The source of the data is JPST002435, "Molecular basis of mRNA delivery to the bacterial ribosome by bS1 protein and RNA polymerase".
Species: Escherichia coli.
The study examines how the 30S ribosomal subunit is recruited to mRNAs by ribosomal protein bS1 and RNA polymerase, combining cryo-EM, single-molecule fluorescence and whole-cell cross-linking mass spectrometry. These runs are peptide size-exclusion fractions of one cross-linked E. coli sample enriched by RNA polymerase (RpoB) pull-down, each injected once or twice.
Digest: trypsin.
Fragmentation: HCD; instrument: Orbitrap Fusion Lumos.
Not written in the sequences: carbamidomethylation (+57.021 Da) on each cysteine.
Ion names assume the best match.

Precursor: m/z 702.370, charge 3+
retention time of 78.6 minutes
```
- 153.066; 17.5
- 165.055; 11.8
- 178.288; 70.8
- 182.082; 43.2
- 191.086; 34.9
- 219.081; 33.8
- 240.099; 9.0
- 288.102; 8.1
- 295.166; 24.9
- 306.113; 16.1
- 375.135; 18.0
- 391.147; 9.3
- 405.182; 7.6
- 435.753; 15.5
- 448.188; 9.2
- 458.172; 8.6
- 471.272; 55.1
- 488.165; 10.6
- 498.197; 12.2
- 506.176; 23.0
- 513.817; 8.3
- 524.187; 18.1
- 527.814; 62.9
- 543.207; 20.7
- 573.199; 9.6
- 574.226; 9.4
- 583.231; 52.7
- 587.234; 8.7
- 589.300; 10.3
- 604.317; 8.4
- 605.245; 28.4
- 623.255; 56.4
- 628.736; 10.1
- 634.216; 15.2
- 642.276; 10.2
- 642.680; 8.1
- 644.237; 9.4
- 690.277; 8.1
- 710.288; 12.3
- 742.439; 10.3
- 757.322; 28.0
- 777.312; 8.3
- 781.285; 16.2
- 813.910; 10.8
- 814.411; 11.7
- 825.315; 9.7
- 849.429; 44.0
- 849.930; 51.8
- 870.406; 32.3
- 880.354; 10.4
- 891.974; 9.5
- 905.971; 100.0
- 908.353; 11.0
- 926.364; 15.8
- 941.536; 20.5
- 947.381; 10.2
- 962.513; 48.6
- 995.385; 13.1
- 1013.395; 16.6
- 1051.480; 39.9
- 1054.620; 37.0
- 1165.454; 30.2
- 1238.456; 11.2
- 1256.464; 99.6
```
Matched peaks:
182.082 → y1
295.166 → y2
435.753 → b8²⁺
458.172 → internal PGMGD
471.272 → b9²⁺
527.814 → b10²⁺
573.199 → internal PGMGDD
742.439 → b7
813.910 → b16²⁺
814.411 → b16²⁺ 13C
849.429 → b17²⁺
849.930 → b17²⁺ 13C
905.971 → b18²⁺
941.536 → b9
962.513 → b19²⁺
1051.480 → y10
1054.620 → b10
Potential peptides: {"GHHALLIQALPGMGDDALIY": "90%"}
Theoretical neutral mass: 2104.0775 Da | Bonds covered: 8 of 19 | Source protein: DNA polymerase III subunit delta' (holB, P28631) | Taxon: Escherichia coli | Termini: one end was not made by the enzyme